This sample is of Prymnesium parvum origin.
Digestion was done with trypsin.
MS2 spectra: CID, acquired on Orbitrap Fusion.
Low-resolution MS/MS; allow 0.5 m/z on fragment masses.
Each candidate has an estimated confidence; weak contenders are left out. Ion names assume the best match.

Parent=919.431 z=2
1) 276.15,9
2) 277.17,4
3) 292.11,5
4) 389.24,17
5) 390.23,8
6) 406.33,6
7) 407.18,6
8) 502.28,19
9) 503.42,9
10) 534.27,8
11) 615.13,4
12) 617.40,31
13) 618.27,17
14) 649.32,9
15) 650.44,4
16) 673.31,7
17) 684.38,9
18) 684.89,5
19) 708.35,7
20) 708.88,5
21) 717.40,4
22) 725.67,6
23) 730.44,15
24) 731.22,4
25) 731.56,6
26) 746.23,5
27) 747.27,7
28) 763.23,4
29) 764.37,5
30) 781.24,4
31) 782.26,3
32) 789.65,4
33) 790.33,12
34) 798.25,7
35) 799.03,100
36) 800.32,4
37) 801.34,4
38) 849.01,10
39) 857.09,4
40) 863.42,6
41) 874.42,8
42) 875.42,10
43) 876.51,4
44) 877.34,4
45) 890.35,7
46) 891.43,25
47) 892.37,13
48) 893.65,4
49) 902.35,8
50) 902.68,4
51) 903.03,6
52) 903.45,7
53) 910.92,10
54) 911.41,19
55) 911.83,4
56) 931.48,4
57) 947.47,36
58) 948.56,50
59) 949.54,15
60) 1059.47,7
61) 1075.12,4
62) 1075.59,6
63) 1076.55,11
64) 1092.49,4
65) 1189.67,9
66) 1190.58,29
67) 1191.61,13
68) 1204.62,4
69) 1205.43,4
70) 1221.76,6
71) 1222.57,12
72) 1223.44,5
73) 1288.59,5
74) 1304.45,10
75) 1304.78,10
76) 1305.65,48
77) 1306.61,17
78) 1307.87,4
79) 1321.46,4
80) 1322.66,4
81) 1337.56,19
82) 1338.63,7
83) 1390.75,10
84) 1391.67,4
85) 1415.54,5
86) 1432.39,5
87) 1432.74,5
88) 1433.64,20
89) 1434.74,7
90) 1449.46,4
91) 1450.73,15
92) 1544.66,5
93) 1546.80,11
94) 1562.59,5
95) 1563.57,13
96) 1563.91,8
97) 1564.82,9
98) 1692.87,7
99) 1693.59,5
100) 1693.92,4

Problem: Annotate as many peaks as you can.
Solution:
  276.15 y2 +EK
  389.24 y3 +I
  502.28 y4 +L
  617.40 y5 +D
  730.44 y6 +I
  947.47 y8 +GC[Carbamidomethyl]
  1075.59 y9 +Q
  1189.67 y10 +N
  1304.78 y11 +D
  406.33 b3 +IEY
  534.27 b4 +Q
  649.32 b5 +D
  763.23 b6 +N
  891.43 b7 +Q
  948.56 b8 +G
  1562.59 b13
  746.23 b6-NH3
  874.42 b7-NH3
  1544.66 b13-H2O
  911.41 precursor-NH3^2+
  650.44 b5 isotope
  892.37 b7 isotope
  949.54 b8 isotope

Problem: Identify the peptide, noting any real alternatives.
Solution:
#1 IEYQDNQGC[Carbamidomethyl]IDLIEK (prob. 99%)

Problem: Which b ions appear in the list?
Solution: b3, b4, b5, b6, b7, b8 and b13.

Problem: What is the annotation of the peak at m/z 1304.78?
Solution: The ion at m/z 1304.78 is y11, corresponding to the last 11 residues (DNQGCIDLIEK), charge 1+.

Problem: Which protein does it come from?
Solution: Calmodulin (AB1Y20_003034, A0AB34JAQ5), residues 507 to 521 (other genes whose proteins hold it: 1).